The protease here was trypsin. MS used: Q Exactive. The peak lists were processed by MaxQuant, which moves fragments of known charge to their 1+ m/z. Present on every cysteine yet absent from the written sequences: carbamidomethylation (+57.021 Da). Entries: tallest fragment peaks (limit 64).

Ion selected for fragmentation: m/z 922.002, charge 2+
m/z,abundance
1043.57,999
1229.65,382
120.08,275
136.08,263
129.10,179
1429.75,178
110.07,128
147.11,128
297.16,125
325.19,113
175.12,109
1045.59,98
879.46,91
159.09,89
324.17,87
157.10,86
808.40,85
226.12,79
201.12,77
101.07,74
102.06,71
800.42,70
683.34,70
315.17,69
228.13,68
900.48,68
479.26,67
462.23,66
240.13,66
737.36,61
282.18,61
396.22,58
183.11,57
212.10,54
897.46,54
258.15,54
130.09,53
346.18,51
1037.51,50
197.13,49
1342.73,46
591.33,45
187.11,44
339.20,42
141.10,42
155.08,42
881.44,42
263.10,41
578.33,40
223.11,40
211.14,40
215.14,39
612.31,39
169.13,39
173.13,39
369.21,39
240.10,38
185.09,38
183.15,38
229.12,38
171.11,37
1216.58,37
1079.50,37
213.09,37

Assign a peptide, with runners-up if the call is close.
GVASVSLWPGAVQTETIK - 99%

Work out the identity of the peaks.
[(101.07, "Imm-Q"), (102.06, "Imm-E"), (129.10, "a2"), (130.09, "y1-NH3"), (147.11, "y1"), (155.08, "int PG"), (157.10, "b2"), (159.09, "Imm-W"), (171.11, "int VA"), (173.13, "int SL-CO"), (183.11, "int SL-H2O"), (187.11, "int SV"), (197.13, "int TI-H2O"), (201.12, "int SL"), (215.14, "int TI"), (226.12, "int PGA"), (228.13, "b3"), (240.13, "int VAS-H2O"), (258.15, "int VAS"), (297.16, "b4-H2O"), (315.17, "b4"), (325.19, "int PGAV"), (396.22, "b5-H2O"), (591.33, "y5"), (800.42, "b8"), (1043.57, "y10"), (1229.65, "y11"), (1342.73, "y12")]

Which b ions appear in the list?
b2, b3, b4 and b8.

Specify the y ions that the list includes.
y1, y5, y10, y11 and y12.

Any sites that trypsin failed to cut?
Missed cleavages: none.

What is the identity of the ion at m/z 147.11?
m/z 147.11 = y1; the last residue (K), charge 1+.